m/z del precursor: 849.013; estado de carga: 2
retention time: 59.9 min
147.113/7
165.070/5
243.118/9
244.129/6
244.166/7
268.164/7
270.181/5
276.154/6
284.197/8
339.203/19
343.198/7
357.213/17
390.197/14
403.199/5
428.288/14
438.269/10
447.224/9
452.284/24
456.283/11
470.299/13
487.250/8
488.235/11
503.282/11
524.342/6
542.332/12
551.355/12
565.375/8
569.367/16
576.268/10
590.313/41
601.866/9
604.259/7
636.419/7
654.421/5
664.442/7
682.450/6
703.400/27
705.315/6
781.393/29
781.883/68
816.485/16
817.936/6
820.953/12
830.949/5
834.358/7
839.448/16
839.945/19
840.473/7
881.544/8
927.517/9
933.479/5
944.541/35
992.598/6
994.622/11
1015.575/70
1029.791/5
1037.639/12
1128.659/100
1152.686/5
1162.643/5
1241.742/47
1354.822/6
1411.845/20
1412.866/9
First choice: VSVGLILAQLISLNEK (confidence 0.99)
Molecular formula: C77H137N19O23
Backbone bonds with an ion: 13 of 15
Measured neutral mass: 1696.011 Da
Order not shown by the fragments: V1-V3
Assigned peaks: 1128.66: y10, 1015.58: y9, 1241.74: y11, 590.31: y5, 944.54: y8, 703.40: y6, 1411.85: y13, 357.21: internal SVGL, 816.49: y7, 569.37: b6, 390.20: y3, 428.29: a5, 551.36: b6-H2O, 503.28: y4, 456.28: b5, 994.62: b10, 438.27: b5-H2O, 927.52: y8-NH3, 284.20: internal GLI, 881.54: b9, 268.16: b3-H2O, 664.44: b7-H2O, 147.11: y1, 343.20: b4, 244.13: internal SVG, 682.45: b7, 276.15: y2, 1354.82: y12, 270.18: internal VGL

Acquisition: Recorded for this sample: run type: standard. Ion dissociation was performed by HCD. The sample consists of synthetic peptides.